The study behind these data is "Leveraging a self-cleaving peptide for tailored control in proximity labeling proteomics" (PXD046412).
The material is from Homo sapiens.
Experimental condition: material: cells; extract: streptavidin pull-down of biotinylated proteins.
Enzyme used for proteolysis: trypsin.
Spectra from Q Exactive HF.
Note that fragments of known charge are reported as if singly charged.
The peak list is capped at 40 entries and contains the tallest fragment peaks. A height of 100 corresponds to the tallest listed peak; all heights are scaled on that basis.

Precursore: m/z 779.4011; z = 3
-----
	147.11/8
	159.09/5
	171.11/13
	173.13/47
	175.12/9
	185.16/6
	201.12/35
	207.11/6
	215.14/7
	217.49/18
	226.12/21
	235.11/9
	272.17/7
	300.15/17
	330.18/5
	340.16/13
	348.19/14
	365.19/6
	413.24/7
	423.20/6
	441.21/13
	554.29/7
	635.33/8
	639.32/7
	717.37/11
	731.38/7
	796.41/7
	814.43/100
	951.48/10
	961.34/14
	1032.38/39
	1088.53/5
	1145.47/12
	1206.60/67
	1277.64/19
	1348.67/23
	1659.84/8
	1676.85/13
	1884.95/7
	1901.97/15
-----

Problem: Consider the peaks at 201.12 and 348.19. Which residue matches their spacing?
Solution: The difference is 147.07, which corresponds to phenylalanine (F), residue mass 147.07.

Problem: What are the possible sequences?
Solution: SLFSPQNTLAAPTGHPPTSGVEK
How sure: 0.99

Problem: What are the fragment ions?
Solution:
147.11 y1
173.13 a2
201.12 b2
207.11 int. FS-28
215.14 int. TL
226.12 int. PQ
235.11 int. FS
330.18 b3-18
340.16 int. PQN
348.19 b3
441.21 int. PQNT
554.29 int. PQNTL
639.32 y13^2
717.37 y7
731.38 y15^2
796.41 y8-18
814.43 y8
951.48 y9
1206.60 y12
1277.64 y13
1348.67 y14
1659.84 y17-17
1676.85 y17
1884.95 y19-17
1901.97 y19

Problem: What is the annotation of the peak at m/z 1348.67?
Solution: mz=1348.67; ion=y14; description=the last 14 residues (AAPTGHPPTSGVEK), charge 1+

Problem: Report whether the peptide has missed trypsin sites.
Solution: It has none.

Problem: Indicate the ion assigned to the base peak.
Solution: The peak at m/z 814.43 belongs to y8, i.e. the last 8 residues (PPTSGVEK), charge 1+.